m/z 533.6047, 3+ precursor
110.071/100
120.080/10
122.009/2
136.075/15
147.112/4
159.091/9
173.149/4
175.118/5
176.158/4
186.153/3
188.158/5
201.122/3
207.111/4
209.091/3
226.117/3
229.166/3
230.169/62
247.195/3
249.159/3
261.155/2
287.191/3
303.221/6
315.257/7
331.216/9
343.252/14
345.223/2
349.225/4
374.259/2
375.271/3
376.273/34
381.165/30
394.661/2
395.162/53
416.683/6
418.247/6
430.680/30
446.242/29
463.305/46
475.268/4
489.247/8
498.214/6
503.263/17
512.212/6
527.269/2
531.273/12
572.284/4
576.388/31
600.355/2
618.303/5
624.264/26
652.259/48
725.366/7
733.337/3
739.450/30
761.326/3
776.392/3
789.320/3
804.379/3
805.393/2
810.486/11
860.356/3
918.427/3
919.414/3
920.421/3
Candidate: [+229.1629]-TDGC[+45.9877]HAYLSK[+229.1629] [high, 99%]
Mods: a TMT 6/10/11-plex tag on the N-terminus, methylthio (MMTS) blocking on C4 and a TMT 6/10/11-plex tag on K10
Monoisotopic mass: 1597.7998 Da
Matched intensity: 74%
Cleavages seen: 9 of 9
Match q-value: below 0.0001
Measured neutral mass: 1597.792 Da
Peak assignments:
110.071/100 H immonium
120.080/10 unassigned
122.009/2 unassigned
136.075/15 Y immonium
147.112/4 unassigned
159.091/9 unassigned
173.149/4 unassigned
175.118/5 unassigned
176.158/4 unassigned
186.153/3 unassigned
188.158/5 unassigned
201.122/3 int. LS
207.111/4 unassigned
209.091/3 unassigned
226.117/3 unassigned
229.166/3 unassigned
230.169/62 whole tag
247.195/3 unassigned
249.159/3 unassigned
261.155/2 unassigned
287.191/3 unassigned
303.221/6 a1+
315.257/7 unassigned
331.216/9 b1+
343.252/14 unassigned
345.223/2 unassigned
349.225/4 unassigned
374.259/2 unassigned
375.271/3 unassigned
376.273/34 y1+
381.165/30 unassigned
394.661/2 unassigned
395.162/53 b5++
416.683/6 unassigned
418.247/6 a2+
430.680/30 b6++
446.242/29 b2+
463.305/46 y2+
475.268/4 a3+
489.247/8 unassigned
498.214/6 unassigned
503.263/17 b3+
512.212/6 b7++
527.269/2 unassigned
531.273/12 unassigned
572.284/4 unassigned
576.388/31 y3+
600.355/2 unassigned
618.303/5 unassigned
624.264/26 a4+
652.259/48 b4+
725.366/7 unassigned
733.337/3 unassigned
739.450/30 y4+
761.326/3 a5+
776.392/3 unassigned
789.320/3 b5+
804.379/3 unassigned
805.393/2 unassigned
810.486/11 y5+
860.356/3 b6+
918.427/3 unassigned
919.414/3 unassigned
920.421/3 unassigned

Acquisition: The study's record names Mus musculus and Rattus norvegicus. Digestion enzyme: trypsin. MS instrument: Q Exactive HF.